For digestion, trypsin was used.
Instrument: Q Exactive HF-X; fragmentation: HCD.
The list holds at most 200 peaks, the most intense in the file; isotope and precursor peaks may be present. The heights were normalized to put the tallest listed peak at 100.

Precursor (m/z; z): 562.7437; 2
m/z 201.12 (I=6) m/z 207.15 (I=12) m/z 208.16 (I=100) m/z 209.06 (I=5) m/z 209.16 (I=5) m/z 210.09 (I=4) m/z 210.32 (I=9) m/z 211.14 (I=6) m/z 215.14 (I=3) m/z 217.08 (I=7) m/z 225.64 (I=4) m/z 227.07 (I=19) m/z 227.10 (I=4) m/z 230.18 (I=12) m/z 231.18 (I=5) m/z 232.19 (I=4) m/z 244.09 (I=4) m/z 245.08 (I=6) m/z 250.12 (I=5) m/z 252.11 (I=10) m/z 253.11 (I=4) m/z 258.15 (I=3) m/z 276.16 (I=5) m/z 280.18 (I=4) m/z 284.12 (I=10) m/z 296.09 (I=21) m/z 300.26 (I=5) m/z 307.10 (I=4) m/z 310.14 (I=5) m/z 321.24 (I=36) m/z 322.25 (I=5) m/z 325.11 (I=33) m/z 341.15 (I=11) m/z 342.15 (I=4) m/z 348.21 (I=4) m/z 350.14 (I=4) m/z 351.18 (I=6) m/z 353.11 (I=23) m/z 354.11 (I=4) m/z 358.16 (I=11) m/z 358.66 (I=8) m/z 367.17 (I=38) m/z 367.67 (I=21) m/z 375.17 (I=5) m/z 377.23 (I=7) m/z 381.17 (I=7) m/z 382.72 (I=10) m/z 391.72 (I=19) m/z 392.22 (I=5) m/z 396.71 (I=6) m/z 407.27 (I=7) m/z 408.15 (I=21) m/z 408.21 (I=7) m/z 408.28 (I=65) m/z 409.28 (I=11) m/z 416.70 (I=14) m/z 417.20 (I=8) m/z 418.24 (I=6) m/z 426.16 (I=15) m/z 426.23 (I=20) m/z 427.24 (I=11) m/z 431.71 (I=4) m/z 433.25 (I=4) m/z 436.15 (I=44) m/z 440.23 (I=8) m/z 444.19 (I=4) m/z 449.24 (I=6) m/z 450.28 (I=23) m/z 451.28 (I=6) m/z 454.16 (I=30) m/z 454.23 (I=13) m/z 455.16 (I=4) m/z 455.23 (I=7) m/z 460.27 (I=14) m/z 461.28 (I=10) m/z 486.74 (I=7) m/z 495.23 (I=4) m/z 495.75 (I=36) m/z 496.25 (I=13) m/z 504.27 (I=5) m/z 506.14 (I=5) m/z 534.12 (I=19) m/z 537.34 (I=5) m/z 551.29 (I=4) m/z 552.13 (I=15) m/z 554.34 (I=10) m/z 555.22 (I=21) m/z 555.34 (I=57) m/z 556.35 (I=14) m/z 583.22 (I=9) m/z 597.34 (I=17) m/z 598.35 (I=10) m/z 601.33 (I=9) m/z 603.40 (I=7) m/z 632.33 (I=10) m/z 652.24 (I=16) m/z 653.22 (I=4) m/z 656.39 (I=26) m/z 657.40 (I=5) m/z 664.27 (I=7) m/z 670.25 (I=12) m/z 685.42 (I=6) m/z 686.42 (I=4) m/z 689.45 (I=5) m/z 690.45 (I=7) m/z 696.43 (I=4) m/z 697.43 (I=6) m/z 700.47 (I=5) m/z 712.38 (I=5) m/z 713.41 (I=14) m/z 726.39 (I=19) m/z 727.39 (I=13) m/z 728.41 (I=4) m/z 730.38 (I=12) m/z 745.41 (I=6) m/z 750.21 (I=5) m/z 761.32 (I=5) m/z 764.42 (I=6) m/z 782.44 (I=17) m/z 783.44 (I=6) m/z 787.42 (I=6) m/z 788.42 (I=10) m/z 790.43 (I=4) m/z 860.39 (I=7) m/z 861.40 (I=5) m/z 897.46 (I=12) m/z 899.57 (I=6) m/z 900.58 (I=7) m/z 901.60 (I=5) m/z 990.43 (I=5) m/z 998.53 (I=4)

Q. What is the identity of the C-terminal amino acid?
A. The residue is lysine (K).

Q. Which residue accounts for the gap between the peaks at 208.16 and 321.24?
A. The residue matching the gap of 113.08 is leucine or isoleucine (L/I), residue mass 113.08.

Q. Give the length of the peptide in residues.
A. The peptide is 10 residues long.

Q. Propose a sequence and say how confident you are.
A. EDS[Phospho]GTFSLGK[Label:2H(4)] - confident, 99%

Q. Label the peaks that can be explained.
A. 208.16 = y2; 321.24 = y3; 408.28 = y4; 555.34 = y5; 656.39 = y6; 713.41 = y7; 245.08 = b2; 537.34 = y5-H2O; 348.21 = y7-H2O^2+; 782.44 = y8-H3PO4; 391.72 = y8-H3PO4^2+; 897.46 = y9-H3PO4; 449.24 = y9-H3PO4^2+; 227.07 = b2-H2O; 552.13 = b5-H2O; 217.08 = a2; 258.15 = internal SLG; 209.16 = y2 isotope; 322.25 = y3 isotope; 409.28 = y4 isotope; 556.35 = y5 isotope; 657.40 = y6 isotope; 783.44 = y8-H3PO4 isotope

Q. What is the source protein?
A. Interferon-inducible double-stranded RNA-dependent protein kinase activator A (PRKRA, O75569), residues 16 to 25.